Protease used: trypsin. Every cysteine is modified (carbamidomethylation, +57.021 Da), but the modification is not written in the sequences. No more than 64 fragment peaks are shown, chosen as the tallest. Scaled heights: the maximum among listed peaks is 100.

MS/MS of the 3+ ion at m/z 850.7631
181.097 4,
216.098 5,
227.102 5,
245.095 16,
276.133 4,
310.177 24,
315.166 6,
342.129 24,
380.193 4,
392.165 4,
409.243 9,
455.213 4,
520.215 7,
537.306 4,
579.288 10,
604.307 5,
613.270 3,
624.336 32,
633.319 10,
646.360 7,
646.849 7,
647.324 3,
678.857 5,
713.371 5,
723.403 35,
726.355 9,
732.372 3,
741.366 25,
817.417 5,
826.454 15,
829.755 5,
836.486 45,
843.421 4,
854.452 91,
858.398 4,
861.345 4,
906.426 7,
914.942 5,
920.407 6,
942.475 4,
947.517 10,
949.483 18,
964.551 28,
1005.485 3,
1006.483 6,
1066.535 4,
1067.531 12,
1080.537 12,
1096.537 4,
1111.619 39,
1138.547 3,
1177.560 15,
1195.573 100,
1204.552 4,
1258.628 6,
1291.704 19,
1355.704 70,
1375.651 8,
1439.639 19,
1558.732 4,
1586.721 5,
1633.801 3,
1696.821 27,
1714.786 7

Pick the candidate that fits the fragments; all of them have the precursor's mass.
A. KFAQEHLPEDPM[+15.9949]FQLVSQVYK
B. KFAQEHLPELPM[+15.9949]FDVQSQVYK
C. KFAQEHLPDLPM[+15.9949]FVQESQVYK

Option A: KFAQEHLPEDPM[+15.9949]FQLVSQVYK.

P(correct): 99%
What each peak is: int(SQ) (216.098), int(PE) (227.102), int(PM[+15.9949]) (245.095), int(FQ) (276.133), y2 (310.177), int(VSQ) (315.166), int(PED) (342.129), int(EHL) (380.193), int(PM[+15.9949]F) (392.165), y3 (409.243), int(LPED) (455.213), y4 (537.306), b5 (604.307), y5 (624.336), a6 (713.371), y6 (723.403), int(PM[+15.9949]FQLV) (732.372), b6 (741.366), a7 (826.454), y7 (836.486), b7 (854.452), y8-NH3 (947.517), y8 (964.551), b9 (1080.537), y9 (1111.619), b10-H2O (1177.560), b10 (1195.573), y10 (1258.628), y11-CH4SO (1291.704), y11 (1355.704), b12 (1439.639), a13 (1558.732), b13 (1586.721), y14 (1696.821), b14 (1714.786)